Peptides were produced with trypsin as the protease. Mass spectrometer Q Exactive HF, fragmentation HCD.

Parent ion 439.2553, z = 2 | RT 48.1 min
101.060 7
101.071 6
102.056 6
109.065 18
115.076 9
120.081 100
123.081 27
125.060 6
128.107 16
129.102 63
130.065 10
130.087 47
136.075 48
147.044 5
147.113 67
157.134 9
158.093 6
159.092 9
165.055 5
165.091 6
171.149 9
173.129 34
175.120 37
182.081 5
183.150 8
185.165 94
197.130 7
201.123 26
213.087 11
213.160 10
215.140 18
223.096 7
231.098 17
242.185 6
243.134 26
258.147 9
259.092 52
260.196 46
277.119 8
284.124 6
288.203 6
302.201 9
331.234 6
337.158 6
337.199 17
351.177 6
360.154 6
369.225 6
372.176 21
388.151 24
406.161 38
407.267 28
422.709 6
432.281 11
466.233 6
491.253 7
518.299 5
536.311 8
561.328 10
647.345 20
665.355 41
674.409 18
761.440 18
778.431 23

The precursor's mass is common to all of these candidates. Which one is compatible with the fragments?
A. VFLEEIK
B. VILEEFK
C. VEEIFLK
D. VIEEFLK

Selected: D, VIEEFLK.

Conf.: 99%
Explained peaks: {"y1": 147.113, "y2": 260.196, "y3": 407.267, "y4": 536.311, "y5": 665.355, "y6": 778.431, "b2": 213.160, "y1-H2O": 129.102, "y1-NH3": 130.087, "y2-H2O": 242.185, "y4-H2O": 518.299, "y5-H2O": 647.345, "a2": 185.165, "int. IEE": 372.176, "int. EEF-H2O": 388.151, "int. EEF": 406.161, "E immonium": 102.056, "F immonium": 120.081}